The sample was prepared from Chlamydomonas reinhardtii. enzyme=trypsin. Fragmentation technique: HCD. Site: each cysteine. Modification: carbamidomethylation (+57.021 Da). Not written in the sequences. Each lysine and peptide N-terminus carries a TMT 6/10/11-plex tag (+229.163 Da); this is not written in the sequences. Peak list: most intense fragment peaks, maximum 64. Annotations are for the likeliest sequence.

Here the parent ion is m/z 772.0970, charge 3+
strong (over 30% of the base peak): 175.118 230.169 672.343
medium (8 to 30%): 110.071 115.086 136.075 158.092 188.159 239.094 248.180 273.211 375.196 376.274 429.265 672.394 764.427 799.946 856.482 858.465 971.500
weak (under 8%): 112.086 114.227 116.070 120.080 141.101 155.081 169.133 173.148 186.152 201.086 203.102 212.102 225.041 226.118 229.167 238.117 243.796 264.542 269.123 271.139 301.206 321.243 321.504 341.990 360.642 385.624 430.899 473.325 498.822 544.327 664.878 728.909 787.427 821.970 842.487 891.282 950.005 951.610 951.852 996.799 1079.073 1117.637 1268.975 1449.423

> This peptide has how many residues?
The peptide is 17 residues long.

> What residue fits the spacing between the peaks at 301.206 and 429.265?
The gap amounts to 128.059; the matching residue is glutamine (Q) at residue mass 128.059.

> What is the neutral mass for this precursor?
Take the m/z, subtract 1.00728, multiply what remains by 3, and you get 2313.269 Da.

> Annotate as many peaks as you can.
y1 +R at 175.118, y3 +AE at 375.196, y7 at 787.427, y8 +A at 858.465, y10++ +KQ at 672.394, y13++ +LAD at 821.970, b1 +A at 301.206, b2 +Q at 429.265, b4 +QD at 672.343, b7 +LAD at 971.500, b8++ +K at 664.878, b9++ +Q at 728.909, b10++ +A at 764.427, b11++ +A at 799.946, y1-NH3 at 158.092, a1 at 273.211, int EA at 201.086, int QAA at 271.139, int ADK at 544.327, R-NH3 immonium at 112.086, intact tag at 230.169

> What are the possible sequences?
#1 AQQDLADKQAALVEAER: almost certain

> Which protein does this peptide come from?
Flagellar radial spoke protein 2 (RSP2, Q6UBQ3), residues 599 to 615.